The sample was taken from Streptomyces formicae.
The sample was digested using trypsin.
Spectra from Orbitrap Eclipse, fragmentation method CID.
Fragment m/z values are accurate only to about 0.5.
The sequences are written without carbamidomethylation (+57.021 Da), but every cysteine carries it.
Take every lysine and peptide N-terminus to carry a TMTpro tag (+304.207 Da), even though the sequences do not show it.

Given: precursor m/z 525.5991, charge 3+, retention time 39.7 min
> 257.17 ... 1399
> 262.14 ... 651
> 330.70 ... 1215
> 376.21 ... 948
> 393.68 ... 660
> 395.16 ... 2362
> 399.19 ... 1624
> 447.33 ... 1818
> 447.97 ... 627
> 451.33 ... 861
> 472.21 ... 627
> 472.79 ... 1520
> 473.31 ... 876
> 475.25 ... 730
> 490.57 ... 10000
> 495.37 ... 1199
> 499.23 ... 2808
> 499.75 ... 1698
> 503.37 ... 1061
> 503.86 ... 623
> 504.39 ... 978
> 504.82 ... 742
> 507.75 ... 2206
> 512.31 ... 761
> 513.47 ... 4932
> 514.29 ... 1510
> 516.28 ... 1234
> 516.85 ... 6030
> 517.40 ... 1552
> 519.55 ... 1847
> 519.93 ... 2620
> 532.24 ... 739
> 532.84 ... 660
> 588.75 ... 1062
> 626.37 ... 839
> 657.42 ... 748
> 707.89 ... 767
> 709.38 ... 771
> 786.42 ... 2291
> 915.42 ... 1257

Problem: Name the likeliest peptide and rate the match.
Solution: AHFECNIHSR (prob. 0.99)

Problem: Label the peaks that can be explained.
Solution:
y2: 262.14
b3 2+: 330.70
b1: 376.21
y6 2+: 393.68
y3: 399.19
b5 2+: 475.25
b2-H2O or y4-NH3: 495.37
y4: 512.31
b2: 513.47
b2 isotope: 514.29
parent-H2O 3+: 519.93
b7 2+: 588.75
y5: 626.37
b8 2+: 657.42
y6: 786.42
y7: 915.42

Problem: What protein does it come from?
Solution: Geranyl diphosphate 2-C-methyltransferase (KY5_0685, A0A291Q2F3), residues 225 to 234.

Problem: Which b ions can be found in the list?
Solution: b1, b2, b3, b5, b7 and b8.